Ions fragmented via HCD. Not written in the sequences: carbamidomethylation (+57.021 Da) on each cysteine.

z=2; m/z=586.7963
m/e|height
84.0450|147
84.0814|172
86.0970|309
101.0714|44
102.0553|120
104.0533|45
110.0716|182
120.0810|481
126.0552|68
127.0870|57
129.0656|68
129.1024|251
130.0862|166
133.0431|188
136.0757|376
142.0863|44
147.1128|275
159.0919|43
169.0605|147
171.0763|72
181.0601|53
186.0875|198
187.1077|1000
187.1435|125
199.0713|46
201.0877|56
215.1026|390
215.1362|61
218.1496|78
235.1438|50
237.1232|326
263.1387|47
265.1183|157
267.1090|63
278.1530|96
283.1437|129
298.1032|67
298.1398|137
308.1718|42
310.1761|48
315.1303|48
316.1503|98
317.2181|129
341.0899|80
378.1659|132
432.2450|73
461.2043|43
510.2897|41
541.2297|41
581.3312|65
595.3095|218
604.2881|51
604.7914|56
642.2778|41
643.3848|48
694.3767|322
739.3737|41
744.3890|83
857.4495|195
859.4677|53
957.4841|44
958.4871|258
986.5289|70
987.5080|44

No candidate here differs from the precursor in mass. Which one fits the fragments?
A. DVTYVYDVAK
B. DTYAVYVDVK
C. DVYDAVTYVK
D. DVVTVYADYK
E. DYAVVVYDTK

Answer: A
Count of matched b and y ions: 9 for A, 1 for B, 5 for C, 4 for D and 1 for E.

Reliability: 0.99
Peak identities: 187.1077 a(2)+, 215.1026 b(2)+, 136.0757 Y immonium, 237.1232 int(TY-CO), 694.3767 y(6)+, 147.1128 y(1)+, 958.4871 y(8)+, 129.1024 y(1)-H2O+, 595.3095 y(5)+, 84.0814 K-NH3 immonium, 130.0862 y(1)-NH3+, 265.1183 int(TY), 298.1398 b(3)-H2O+, 378.1659 int(VYD), 317.2181 y(3)+, 316.1503 b(3)+, 218.1496 y(2)+, 432.2450 y(4)+, 235.1438 int(YV-CO), 263.1387 int(YV), 461.2043 b(4)-H2O+, 541.2297 int(YVYD)